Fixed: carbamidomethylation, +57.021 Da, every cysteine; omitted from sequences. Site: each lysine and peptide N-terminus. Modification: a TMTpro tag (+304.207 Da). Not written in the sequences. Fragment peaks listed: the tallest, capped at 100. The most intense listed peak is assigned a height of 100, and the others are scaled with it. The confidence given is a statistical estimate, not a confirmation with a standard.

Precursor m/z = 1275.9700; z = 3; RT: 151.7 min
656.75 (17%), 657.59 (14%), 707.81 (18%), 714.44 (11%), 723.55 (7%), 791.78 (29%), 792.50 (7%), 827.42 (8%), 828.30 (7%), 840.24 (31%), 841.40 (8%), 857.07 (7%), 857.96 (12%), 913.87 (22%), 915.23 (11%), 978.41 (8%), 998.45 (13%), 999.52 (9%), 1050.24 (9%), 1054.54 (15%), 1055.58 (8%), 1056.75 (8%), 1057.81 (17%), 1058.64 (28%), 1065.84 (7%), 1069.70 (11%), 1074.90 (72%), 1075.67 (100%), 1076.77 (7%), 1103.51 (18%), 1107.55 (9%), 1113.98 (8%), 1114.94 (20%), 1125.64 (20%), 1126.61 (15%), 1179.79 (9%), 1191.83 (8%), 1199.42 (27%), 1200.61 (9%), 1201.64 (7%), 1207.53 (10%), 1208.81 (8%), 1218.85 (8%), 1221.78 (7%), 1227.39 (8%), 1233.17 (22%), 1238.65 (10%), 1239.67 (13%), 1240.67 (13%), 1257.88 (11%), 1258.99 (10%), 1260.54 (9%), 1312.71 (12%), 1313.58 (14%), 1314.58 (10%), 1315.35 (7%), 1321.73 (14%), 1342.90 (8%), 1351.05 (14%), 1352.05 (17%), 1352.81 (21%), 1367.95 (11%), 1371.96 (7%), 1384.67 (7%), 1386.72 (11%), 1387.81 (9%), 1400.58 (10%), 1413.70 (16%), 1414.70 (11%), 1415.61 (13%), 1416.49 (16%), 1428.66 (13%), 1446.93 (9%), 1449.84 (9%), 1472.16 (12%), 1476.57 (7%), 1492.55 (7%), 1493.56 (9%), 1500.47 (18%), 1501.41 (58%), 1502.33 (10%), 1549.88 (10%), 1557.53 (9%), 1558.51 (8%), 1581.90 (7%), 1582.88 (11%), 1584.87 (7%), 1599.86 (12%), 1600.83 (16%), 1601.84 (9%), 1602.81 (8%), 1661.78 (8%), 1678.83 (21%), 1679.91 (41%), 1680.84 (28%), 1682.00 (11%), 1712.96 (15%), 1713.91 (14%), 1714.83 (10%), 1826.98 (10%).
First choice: EMAQYASNITSVLCQFPSQQIANILDSHAATL - 99%
Modifications: only the fixed ones; Bonds covered: 13 of 31; Species: Homo sapiens; Measured neutral mass: 3824.888 Da; Cleavage: one end was not made by the enzyme
Matched peaks:
714.44 → y7
827.42 → y8
840.24 → y16²⁺
857.07 → b13²⁺
998.45 → b6
999.52 → b6 M+1
1054.54 → y10
1055.58 → y10 M+1
1057.81 → y19²⁺
1074.90 → b16²⁺
1107.55 → y11-H2O
1113.98 → y20²⁺ or b17-H2O²⁺
1125.64 → y11
1126.61 → y11 M+1
1199.42 → b8
1200.61 → b8 M+1
1238.65 → y12
1257.88 → y23²⁺
1312.71 → b9
1351.05 → b21²⁺
1386.72 → b22²⁺
1413.70 → b10
1500.47 → b24²⁺ or b11
1581.90 → y15
1599.86 → b12
1661.78 → y16-NH3
1678.83 → y16
1712.96 → b13
1713.91 → b13 M+1

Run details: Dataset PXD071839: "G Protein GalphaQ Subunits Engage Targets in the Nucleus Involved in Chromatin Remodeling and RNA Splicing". The sample under study is from Homo sapiens. Proximity labeling screen to identify signaling partners of the G protein alpha subunit Galphaq in HEK293A cells using TurboID fused to wild-type or constitutively active (Q209L) Galphaq, with a plasma membrane-targeted TurboID-CaaX as a non-specific control, each in triplicate. Biotinylated proteins were captured by streptavidin and quantified by TMT10plex multiplexed LC-MS/MS. Experimental condition: strain: HEK293A; material: cells; extract: streptavidin pulldown of biotinylated proteins; multiplexed conditions: Galphaq(Q209L)-TurboID, Galphaq(wild type)-TurboID, TurboID-CaaX control. Protein digestion was performed with trypsin. Fragmentation by CID; spectra measured on Orbitrap Fusion. Low-resolution MS/MS; allow 0.5 m/z on fragment masses.